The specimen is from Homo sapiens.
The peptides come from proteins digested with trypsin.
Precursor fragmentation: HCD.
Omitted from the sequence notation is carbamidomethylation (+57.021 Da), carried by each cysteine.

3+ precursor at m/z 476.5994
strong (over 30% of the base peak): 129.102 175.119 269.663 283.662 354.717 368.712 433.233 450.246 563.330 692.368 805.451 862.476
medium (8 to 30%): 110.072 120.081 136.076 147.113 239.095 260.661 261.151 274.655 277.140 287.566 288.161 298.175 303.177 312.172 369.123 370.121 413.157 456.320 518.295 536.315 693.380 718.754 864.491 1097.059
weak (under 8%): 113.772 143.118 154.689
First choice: RKGSHGLEIFQR (very high, 99%)
Modifications: none
Formula: C62H102N22O17
Share of listed intensity explained: 56%
Bonds covered: 7 of 11
Source protein: Dickkopf-related protein 1 (DKK1, O94907)
Protein positions: 225-236
Ions assigned:
175.119 → y(1)
303.177 → y(2)
450.246 → y(3)
563.330 → y(4)
692.368 → y(5)
805.451 → y(6)
862.476 → y(7)
283.662 → b(5)++
312.172 → b(6)++
368.712 → b(7)++
433.233 → b(8)++
274.655 → b(5)-H2O++
110.072 → imm H
120.081 → imm F